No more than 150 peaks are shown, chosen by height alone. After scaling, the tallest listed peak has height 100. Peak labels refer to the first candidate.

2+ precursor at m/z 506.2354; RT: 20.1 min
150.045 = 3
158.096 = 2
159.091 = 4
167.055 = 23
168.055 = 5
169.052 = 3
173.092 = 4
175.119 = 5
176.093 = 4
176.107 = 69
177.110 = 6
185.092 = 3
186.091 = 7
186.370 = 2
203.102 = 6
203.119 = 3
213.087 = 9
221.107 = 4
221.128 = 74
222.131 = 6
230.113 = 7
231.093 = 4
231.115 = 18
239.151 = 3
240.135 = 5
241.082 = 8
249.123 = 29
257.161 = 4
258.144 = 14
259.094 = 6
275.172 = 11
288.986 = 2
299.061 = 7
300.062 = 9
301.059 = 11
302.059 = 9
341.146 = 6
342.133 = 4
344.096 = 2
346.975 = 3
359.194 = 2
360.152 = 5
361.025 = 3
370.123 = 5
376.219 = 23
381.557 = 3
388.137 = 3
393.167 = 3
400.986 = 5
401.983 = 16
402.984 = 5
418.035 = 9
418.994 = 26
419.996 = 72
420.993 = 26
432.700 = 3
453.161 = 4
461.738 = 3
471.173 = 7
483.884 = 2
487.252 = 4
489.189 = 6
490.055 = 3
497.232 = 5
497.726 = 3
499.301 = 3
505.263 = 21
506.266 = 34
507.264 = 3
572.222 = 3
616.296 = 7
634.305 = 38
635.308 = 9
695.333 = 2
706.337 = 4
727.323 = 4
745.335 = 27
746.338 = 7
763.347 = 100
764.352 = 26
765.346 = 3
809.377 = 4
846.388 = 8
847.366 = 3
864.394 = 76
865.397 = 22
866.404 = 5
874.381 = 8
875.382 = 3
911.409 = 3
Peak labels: 763.347 y6 | 864.394 y7 | 221.128 a2 | 634.305 y5 | 249.123 b2 | 745.335 y6-18 | 764.352 y6 13C | 376.219 y3 | 865.397 y7 13C | 231.115 b2-18 | 258.144 y2-17 | 275.172 y2 | 635.308 y5 13C | 846.388 y7-18 | 241.082 int(EE-18) | 230.113 int(TQ) | 616.296 y5-18 | 746.338 y6-18 13C | 259.094 int(EE) | 222.131 a2 13C | 370.123 int(EEE-18) | 360.152 b3-18 | 497.232 prec-18(2+) | 866.404 y7 13C2 | 487.252 y4-18 | 257.161 y2-18 | 388.137 int(EEE) | 847.366 y7-17 | 497.726 prec-17(2+) | 432.700 y7(2+) | 359.194 y3-17
Peptide call: FTEEETQK (prob. 99%)
Modified residues: none | Monoisotopic mass: 1010.4557 Da | Error: +0.6 ppm | Protein: Aspartate--tRNA(Asp/Asn) ligase (aspS, O67589) | Location: 377-384 | Taxon: Aquifex aeolicus

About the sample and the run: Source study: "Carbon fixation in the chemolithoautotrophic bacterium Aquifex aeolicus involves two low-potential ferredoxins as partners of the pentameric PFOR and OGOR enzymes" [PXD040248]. Organism of origin: Aquifex aeolicus. The protease used was trypsin. Fragmentation by HCD; spectra measured on Q Exactive.